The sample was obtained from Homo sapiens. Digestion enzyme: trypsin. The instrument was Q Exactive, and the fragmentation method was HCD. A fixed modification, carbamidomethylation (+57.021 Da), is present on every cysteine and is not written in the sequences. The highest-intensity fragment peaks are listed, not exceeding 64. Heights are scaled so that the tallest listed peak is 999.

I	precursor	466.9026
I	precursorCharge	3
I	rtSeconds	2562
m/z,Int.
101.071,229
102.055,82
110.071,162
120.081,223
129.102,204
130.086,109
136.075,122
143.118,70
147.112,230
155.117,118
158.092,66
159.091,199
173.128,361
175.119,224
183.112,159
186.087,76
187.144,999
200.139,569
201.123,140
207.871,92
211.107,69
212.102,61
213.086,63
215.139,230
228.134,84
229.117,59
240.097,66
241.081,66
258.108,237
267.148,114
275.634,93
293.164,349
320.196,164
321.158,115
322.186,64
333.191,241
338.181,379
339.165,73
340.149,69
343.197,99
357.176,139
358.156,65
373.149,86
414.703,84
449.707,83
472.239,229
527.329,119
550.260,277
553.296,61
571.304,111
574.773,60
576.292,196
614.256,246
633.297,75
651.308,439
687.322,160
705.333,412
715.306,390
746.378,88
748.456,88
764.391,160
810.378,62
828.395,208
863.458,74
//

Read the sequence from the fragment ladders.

With m/z 466.9026 and charge 3+, the precursor has a neutral mass of 1397.686 Da.

y series read C-terminus first; origin at water plus a proton (19.018):
y1 175.119: +156.101 = R
y2 338.181: +163.062 = Y
y4 614.256: +276.075 = perhaps E + M(+15.99) (order unknown)
y5 715.306: +101.050 = T
y6 828.395: +113.089 = L/I
Remainder from the last y ion to MH+: 570.30 = an unread stretch

The b series goes from the N-terminus, and its starting value is a proton (1.007):
b2 215.139: +214.132 = perhaps L/I + T (order unknown)
b3 343.197: +128.058 = Q
b4 472.239: +129.042 = E
b5 571.304: +99.065 = V

So far the sequence reads [gap 214.132]QEVLT[gap 276.075]YR, with masses in place of the unread parts. Each L may be isoleucine.

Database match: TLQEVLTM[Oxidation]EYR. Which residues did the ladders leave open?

214.132: TL, 214.132 by calculation
276.075: M[Oxidation]E, 276.078 by calculation
The whole peptide comes to 1397.686 Da, against 1397.686 measured.

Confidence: high, 99%
Marked peaks: 101.07 (Imm-Q), 102.06 (Imm-E), 136.08 (Imm-Y), 158.09 (y1-17), 175.12 (y1), 187.14 (a2), 215.14 (b2), 321.16 (y2-17), 338.18 (y2), 339.17 (int(QEV-18)), 343.20 (b3), 357.18 (int(QEV)), 358.16 (y5(2+)), 414.70 (y6(2+)), 472.24 (b4), 550.26 (y4-64), 553.30 (b5-18), 571.30 (b5), 614.26 (y4), 651.31 (y5-64), 715.31 (y5), 764.39 (y6-64), 810.38 (y6-18), 828.40 (y6), 863.46 (y7-64)